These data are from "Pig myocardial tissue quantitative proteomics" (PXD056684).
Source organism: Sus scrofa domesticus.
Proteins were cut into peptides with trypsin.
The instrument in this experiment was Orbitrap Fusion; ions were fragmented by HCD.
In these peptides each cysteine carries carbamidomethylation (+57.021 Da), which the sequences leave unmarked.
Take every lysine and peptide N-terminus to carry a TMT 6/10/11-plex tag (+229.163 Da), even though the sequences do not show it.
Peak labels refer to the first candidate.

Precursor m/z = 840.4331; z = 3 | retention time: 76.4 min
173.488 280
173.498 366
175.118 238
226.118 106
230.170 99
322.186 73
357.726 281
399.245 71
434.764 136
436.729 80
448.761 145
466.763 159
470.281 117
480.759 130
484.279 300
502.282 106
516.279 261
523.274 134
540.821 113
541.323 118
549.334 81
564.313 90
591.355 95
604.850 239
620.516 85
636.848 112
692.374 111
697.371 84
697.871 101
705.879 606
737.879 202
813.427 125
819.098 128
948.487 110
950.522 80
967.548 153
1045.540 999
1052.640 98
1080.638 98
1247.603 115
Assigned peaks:
- y8, 1045.540
- b7^2+, 516.279
- y1, 175.118
- b11^2+, 737.879
- b7-64, 967.548
- y8^2+, 523.274
- b6^2+, 480.759
- precursor-64^3+, 819.098
- y10, 1247.603
- b9^2+, 636.848
- y5, 692.374
- y7, 948.487
- intact tag, 230.170
- b8-64, 1080.638
- y4, 564.313
- b5-17^2+, 436.729
- y2, 322.186
Possible sequences:
1. IRENM(+15.99)AALQSDPQQQELFR - 99%
Modified residues: oxidation on M5 | Monoisotopic mass: 2518.2801 Da | Error: -1.0 ppm | Intensity explained: 45% | Cleavages seen: 9 of 18 | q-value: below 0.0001 | Protein match: Very long-chain specific acyl-CoA dehydrogenase, mitochondrial (ACADVL, A0A0B8RTA8) | Location: 611-629 | Organism: Sus scrofa | Stretches of unproven order: I1-A6, L8-Q9, S10-D11, E16-L17